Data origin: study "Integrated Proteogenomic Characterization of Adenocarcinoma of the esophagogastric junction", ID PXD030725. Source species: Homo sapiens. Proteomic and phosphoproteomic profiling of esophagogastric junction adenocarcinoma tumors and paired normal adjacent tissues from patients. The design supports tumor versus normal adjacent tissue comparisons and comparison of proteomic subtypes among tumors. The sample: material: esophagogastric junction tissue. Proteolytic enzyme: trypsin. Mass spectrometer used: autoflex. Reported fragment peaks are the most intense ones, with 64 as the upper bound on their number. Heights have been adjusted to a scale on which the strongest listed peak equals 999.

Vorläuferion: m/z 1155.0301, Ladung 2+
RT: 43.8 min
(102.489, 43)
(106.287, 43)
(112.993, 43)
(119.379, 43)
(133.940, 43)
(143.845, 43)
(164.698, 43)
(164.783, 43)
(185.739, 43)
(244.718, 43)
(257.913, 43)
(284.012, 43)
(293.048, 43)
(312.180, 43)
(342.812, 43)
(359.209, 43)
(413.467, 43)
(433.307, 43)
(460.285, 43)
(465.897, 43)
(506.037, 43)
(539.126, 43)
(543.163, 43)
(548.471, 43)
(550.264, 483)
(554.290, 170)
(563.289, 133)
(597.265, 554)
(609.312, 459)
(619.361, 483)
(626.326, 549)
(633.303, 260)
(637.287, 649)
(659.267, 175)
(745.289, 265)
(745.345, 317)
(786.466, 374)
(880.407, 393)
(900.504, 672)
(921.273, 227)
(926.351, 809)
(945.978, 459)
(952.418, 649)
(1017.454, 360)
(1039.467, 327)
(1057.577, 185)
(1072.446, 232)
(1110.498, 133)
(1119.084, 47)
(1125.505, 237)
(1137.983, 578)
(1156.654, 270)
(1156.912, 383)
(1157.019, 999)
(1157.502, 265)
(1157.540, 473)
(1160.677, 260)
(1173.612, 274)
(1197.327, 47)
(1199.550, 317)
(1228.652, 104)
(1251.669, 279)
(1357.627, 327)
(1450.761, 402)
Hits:
* SLGQASEADPSGVASIAC(cam)SSC(cam)VR | 0.60
Neutral mass: 2308.046 Da
Interpreted peaks: 952.418 y8; 1039.467 y9; 1110.498 y10; 1199.550 b13; 1357.627 b15; 1017.454 y20-H2O²⁺